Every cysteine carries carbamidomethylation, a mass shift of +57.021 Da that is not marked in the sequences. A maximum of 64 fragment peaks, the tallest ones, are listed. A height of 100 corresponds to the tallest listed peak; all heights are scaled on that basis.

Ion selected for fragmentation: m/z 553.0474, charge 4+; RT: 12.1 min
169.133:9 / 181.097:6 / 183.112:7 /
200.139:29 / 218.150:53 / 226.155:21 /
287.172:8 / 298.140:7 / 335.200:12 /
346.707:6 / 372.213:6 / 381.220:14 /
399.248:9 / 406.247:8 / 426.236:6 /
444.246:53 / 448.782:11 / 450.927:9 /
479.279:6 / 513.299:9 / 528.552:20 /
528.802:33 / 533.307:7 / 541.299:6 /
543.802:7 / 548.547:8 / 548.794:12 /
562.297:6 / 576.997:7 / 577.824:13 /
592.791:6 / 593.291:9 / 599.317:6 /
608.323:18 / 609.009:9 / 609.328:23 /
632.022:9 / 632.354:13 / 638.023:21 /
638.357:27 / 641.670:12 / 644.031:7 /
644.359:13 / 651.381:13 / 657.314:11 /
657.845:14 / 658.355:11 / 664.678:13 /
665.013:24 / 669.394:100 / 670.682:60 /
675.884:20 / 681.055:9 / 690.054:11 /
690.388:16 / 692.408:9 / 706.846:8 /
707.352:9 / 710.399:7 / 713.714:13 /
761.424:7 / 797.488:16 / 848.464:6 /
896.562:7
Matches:
- AKSPM[+15.9949]PKSPDEEVKPKPEAK, 0.75
- anything else, 0.25
Identified fragments:
169.133:9 <none> / 181.097:6 <none> / 183.112:7 <b2-17> /
200.139:29 <b2> / 218.150:53 <y2> / 226.155:21 <internal PK> /
287.172:8 <b3> / 298.140:7 <internal PEA> / 335.200:12 <y6^2> /
346.707:6 <none> / 372.213:6 <none> / 381.220:14 <none> /
399.248:9 <y7^2> / 406.247:8 <none> / 426.236:6 <y4-18> /
444.246:53 <y4> / 448.782:11 <y8^2> / 450.927:9 <none> /
479.279:6 <none> / 513.299:9 <y9^2> / 528.552:20 <none> /
528.802:33 <none> / 533.307:7 <none> / 541.299:6 <none> /
543.802:7 <none> / 548.547:8 <parent-18^4> / 548.794:12 <parent-17^4> /
562.297:6 <none> / 576.997:7 <none> / 577.824:13 <y10^2> /
592.791:6 <b11^2> / 593.291:9 <b11^2 M+1> / 599.317:6 <none> /
608.323:18 <none> / 609.009:9 <none> / 609.328:23 <y16^3> /
632.022:9 <none> / 632.354:13 <none> / 638.023:21 <none> /
638.357:27 <none> / 641.670:12 <y17^3> / 644.031:7 <none> /
644.359:13 <none> / 651.381:13 <y6-18> / 657.314:11 <b12^2> /
657.845:14 <none> / 658.355:11 <none> / 664.678:13 <b18^3> /
665.013:24 <b18^3 M+1> / 669.394:100 <y6> / 670.682:60 <y18^3> /
675.884:20 <none> / 681.055:9 <none> / 690.054:11 <none> /
690.388:16 <none> / 692.408:9 <b7-64> / 706.846:8 <b13^2> /
707.352:9 <b13^2 M+1> / 710.399:7 <none> / 713.714:13 <none> /
761.424:7 <none> / 797.488:16 <y7> / 848.464:6 <none> /
896.562:7 <y8>

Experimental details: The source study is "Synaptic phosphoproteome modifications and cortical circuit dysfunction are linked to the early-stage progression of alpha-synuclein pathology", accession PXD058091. Sample: Mus musculus. The sample: strain: C57; material: sensorimotor cortex homogenate; treatment: alpha-synuclein preformed fibrils; time: 3 months post-injection; extract: phosphopeptide enrichment (PolyMAC). The digest was prepared with trypsin. Fragmentation by HCD; spectra measured on Orbitrap Fusion Lumos.